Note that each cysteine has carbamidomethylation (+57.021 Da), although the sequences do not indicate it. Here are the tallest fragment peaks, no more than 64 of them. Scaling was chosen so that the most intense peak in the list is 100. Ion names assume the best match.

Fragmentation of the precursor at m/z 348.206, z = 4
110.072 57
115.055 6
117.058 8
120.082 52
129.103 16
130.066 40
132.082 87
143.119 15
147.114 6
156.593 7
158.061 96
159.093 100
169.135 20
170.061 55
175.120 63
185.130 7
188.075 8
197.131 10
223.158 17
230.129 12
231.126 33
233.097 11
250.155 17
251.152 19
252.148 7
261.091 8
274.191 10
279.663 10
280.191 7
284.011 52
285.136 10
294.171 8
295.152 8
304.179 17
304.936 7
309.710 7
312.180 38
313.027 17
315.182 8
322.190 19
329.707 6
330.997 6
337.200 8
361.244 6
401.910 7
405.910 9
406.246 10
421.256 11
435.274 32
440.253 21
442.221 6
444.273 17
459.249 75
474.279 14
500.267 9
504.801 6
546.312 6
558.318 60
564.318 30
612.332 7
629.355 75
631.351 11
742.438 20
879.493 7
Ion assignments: imm. H at 110.072; imm. F at 120.082; y2++ at 156.593; imm. W at 159.093; internal-PV-CO at 169.135; y1+ at 175.120; internal-IA at 185.130; internal-PV at 197.131; internal-HI-CO at 223.158; y3++ at 230.129; internal-HI at 251.152; y4++ at 279.663; internal-FH at 285.136; y2-H2O+ at 294.171; y2-NH3+ at 295.152; y2+ at 312.180; y5++ at 315.182; internal-HIA at 322.190; y10+++ at 401.910; internal-HIAV at 421.256; y7++ at 440.253; y3-NH3+ at 442.221; y3+ at 459.249; y4+ at 558.318; y5-NH3+ at 612.332; y5+ at 629.355; y6+ at 742.438; y7+ at 879.493
Sequence: WPVKHIAVFHR
Probability correct: 0.99
Mods: none
Bond coverage: 8 of 10
Protein match: Molybdopterin synthase catalytic subunit (MOCS2, O96007)
Location: 114-124
Organism: Homo sapiens
Neutral mass: 1388.795 Da

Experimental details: This one is from Homo sapiens. Proteolytic enzyme: trypsin. The data were collected using HCD fragmentation.